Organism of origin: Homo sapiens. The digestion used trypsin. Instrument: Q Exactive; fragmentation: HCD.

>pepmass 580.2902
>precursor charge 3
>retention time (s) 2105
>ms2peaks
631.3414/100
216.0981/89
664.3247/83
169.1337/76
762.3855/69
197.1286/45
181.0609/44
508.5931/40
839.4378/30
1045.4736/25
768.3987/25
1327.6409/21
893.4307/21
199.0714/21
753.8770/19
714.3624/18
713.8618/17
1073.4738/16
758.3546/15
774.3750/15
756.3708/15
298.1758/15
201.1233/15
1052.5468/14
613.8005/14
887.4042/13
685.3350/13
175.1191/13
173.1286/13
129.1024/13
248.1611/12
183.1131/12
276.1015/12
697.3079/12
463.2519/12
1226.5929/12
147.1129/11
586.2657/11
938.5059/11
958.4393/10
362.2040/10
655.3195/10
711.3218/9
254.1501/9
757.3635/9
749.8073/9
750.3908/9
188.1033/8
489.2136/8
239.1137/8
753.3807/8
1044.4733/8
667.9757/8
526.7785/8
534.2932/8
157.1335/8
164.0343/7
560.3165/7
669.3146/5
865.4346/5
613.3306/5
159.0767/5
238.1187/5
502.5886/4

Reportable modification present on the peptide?
Yes; propionamide on C6.

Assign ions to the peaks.
631.3414	y6
216.0981	b2
664.3247	y12^2
169.1337	int PV-CO
762.3855	y14^2
197.1286	int PV
508.5931	y14^3
839.4378	y8
768.3987	y7
1327.6409	y12
199.0714	b2-NH3
753.8770	y14-NH3^2
714.3624	y13^2 iso1
713.8618	y13^2
298.1758	int PVT
201.1233	int VT
1052.5468	y10
613.8005	y11^2
685.3350	int PVTC(pam)NV
173.1286	int VT-CO
129.1024	y1-H2O
248.1611	y2
183.1131	int VT-H2O
276.1015	int TC(pam)
463.2519	y4
1226.5929	y11
147.1129	y1
586.2657	int PVTC(pam)N
938.5059	y9
362.2040	y3
655.3195	y12-H2O^2
750.3908	y7-H2O
188.1033	a2
489.2136	int VTC(pam)N
753.3807	y14-H2O^2
526.7785	y10^2
534.2932	y5
613.3306	y6-H2O

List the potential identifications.
SQPVTC(pam)NVAHPATNTK
Confidence: 99%
Close rivals: nothing close